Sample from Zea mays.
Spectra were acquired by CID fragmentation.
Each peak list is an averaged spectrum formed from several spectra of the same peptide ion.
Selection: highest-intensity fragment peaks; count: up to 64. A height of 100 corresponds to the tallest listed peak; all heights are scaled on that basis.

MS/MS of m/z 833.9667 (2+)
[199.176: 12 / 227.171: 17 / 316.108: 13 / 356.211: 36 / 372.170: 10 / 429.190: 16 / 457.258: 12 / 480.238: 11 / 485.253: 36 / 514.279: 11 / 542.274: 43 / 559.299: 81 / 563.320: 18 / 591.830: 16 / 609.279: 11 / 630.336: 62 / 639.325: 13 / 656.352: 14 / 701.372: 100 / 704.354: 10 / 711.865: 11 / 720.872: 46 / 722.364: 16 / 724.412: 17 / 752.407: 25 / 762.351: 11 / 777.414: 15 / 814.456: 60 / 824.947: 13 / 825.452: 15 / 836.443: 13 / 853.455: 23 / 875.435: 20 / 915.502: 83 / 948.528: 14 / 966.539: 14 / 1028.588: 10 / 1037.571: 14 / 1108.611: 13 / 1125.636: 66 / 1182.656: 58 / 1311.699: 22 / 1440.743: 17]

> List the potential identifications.
1. IIEEGPITIAAPDTVK, probability 0.99

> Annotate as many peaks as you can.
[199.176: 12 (a(2)) / 227.171: 17 (b(2)) / 316.108: 13 (int. EEG) / 356.211: 36 (b(3)) / 372.170: 10 (int. IEE) / 429.190: 16 (int. IEEG) / 457.258: 12 (a(4)) / 480.238: 11 (?) / 485.253: 36 (b(4)) / 514.279: 11 (a(5)) / 542.274: 43 (b(5)) / 559.299: 81 (y(5)) / 563.320: 18 (y(11)^2) / 591.830: 16 (y(12)^2) / 609.279: 11 (?) / 630.336: 62 (y(6)) / 639.325: 13 (b(6)) / 656.352: 14 (y(13)^2) / 701.372: 100 (y(7)) / 704.354: 10 (?) / 711.865: 11 (y(14)-H2O^2) / 720.872: 46 (y(14)^2) / 722.364: 16 (?) / 724.412: 17 (a(7)) / 752.407: 25 (b(7)) / 762.351: 11 (?) / 777.414: 15 (y(15)^2) / 814.456: 60 (y(8)) / 824.947: 13 (parent-H2O^2) / 825.452: 15 (a(8)) / 836.443: 13 (?) / 853.455: 23 (b(8)) / 875.435: 20 (?) / 915.502: 83 (y(9)) / 948.528: 14 (b(9)-H2O) / 966.539: 14 (b(9)) / 1028.588: 10 (y(10)) / 1037.571: 14 (b(10)) / 1108.611: 13 (b(11)) / 1125.636: 66 (y(11)) / 1182.656: 58 (y(12)) / 1311.699: 22 (y(13)) / 1440.743: 17 (y(14))]

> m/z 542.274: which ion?
m/z 542.274 is labelled b(5), which refers to the first 5 residues (IIEEG), charge 1+.

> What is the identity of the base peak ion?
The ion at m/z 701.372 is y(7), corresponding to the last 7 residues (AAPDTVK), charge 1+.

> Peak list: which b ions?
b2, b3, b4, b5, b6, b7, b8, b9, b10 and b11.

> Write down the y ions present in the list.
y5, y6, y7, y8, y9, y10, y11, y12, y13, y14 and y15.